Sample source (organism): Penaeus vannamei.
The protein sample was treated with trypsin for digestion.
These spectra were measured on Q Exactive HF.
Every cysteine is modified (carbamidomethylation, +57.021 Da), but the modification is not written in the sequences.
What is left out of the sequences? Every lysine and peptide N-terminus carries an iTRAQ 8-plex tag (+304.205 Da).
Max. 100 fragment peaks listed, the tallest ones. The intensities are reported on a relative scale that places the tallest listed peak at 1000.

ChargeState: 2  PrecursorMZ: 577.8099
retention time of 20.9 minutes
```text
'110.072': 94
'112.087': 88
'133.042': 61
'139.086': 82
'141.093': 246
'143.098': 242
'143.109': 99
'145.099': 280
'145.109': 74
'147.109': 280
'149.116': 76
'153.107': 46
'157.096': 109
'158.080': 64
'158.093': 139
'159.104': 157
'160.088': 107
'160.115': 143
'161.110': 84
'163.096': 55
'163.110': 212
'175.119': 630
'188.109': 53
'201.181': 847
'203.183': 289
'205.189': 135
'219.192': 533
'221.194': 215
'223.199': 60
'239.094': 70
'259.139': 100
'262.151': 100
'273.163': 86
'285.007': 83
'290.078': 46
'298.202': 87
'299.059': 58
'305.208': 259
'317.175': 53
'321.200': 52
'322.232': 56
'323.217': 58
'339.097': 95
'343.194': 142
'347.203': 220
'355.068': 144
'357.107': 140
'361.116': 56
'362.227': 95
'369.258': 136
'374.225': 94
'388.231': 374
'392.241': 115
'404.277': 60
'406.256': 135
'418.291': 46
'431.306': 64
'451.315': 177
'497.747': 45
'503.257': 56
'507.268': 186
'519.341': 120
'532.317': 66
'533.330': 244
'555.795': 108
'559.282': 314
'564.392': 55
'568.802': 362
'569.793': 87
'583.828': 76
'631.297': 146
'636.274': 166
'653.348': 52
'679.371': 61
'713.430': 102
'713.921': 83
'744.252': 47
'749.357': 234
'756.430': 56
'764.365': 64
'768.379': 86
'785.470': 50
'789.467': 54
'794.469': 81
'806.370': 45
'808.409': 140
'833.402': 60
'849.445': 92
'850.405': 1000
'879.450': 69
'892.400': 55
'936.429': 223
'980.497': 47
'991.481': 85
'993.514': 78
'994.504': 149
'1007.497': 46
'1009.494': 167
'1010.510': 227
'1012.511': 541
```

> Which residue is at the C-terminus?
R = arginine.

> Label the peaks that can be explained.
175.12: y1, 347.20: y3, 636.27: y5, 749.36: y6, 406.26: b1, 519.34: b2, 679.37: b3, 808.41: b4, 879.45: b5, 980.50: b6, 158.09: y1-NH3, 259.14: y2-NH3, 568.80: precursor-H2O++, 112.09: R-NH3 immonium, 133.04: C(cam) immonium

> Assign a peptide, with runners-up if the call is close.
TLCEATR [99%]